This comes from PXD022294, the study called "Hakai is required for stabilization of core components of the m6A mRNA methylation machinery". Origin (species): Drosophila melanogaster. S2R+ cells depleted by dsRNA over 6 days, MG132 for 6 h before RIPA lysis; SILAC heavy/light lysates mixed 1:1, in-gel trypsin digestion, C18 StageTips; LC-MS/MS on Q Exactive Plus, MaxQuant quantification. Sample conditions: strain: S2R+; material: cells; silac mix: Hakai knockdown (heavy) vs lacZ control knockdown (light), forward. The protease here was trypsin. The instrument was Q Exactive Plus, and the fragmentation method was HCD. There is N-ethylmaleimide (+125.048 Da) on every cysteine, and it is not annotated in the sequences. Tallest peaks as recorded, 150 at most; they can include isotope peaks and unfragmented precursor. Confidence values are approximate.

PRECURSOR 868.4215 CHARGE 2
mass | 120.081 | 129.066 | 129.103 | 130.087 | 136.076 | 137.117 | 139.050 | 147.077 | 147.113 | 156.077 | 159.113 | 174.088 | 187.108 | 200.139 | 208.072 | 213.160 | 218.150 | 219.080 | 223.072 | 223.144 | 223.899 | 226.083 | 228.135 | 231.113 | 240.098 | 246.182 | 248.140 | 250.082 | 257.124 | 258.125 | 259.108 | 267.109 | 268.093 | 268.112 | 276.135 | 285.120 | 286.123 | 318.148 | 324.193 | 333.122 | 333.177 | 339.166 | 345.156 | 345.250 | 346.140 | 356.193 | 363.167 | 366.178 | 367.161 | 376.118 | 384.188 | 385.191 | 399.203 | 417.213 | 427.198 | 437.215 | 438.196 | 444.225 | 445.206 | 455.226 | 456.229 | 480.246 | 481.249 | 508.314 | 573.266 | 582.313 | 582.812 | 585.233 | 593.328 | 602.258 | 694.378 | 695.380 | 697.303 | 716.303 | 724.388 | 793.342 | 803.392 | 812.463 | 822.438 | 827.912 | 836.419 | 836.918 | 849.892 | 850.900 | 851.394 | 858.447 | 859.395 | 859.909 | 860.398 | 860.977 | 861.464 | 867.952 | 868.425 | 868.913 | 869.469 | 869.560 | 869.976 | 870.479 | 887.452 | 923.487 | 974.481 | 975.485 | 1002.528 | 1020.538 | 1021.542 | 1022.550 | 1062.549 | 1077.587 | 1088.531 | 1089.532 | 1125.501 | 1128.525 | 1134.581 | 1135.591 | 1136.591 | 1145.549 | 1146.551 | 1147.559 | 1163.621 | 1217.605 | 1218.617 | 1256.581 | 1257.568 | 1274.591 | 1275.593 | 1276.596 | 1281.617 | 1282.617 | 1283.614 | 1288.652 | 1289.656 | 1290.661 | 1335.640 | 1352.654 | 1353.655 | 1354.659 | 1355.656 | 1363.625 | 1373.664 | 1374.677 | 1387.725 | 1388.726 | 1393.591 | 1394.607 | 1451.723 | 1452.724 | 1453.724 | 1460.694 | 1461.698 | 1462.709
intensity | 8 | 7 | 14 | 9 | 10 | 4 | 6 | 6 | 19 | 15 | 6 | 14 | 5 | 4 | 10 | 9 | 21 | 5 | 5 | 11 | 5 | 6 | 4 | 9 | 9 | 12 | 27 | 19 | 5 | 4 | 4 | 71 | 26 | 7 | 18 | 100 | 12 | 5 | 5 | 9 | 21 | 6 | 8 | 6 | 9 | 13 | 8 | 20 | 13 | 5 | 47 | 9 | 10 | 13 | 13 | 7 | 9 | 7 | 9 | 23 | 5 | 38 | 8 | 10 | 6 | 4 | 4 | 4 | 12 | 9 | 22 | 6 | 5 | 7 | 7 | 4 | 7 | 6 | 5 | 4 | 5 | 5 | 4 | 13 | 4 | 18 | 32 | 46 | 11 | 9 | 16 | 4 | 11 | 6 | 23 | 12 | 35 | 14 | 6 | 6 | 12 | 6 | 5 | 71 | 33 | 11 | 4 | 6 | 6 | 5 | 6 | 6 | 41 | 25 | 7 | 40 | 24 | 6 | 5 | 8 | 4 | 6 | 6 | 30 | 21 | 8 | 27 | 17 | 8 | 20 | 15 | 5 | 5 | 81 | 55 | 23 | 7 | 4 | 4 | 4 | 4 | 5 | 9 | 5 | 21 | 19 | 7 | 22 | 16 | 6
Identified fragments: 147.113 is y1; 246.182 is y2; 345.250 is y3; 508.314 is y4; 724.388 is y6; 887.452 is y7; 974.481 is y8; 1088.531 is y9; 1145.549 is y10; 1274.591 is y11; 1373.664 is y12; 1460.694 is y13; 276.135 is b2; 363.167 is b3; 129.103 is y1-H2O; 130.087 is y1-NH3; 1128.525 is y10-NH3; 1256.581 is y11-H2O; 1257.568 is y11-NH3; 258.125 is b2-H2O; 259.108 is b2-NH3; 345.156 is b3-H2O; 346.140 is b3-NH3; 445.206 is b4-NH3; 573.266 is b5-H2O; 248.140 is a2; 120.081 is Imm-F; 136.076 is Imm-Y; 975.485 is y8+i; 1089.532 is y9+i; 1146.551 is y10+i; 1147.559 is y10+2i; 1275.593 is y11+i; 1276.596 is y11+2i; 1374.677 is y12+i; 1461.698 is y13+i; 1462.709 is y13+2i
Assignment: QFSVEGNSYTDYVVK
Estimated confidence: very likely, 90%
Modified residues: none; Theoretical neutral mass: 1734.8101 Da; Precursor error: +10.6 ppm; Share of listed intensity explained: 21%; Bonds covered: 12 of 14; Observed mass: 1734.828 Da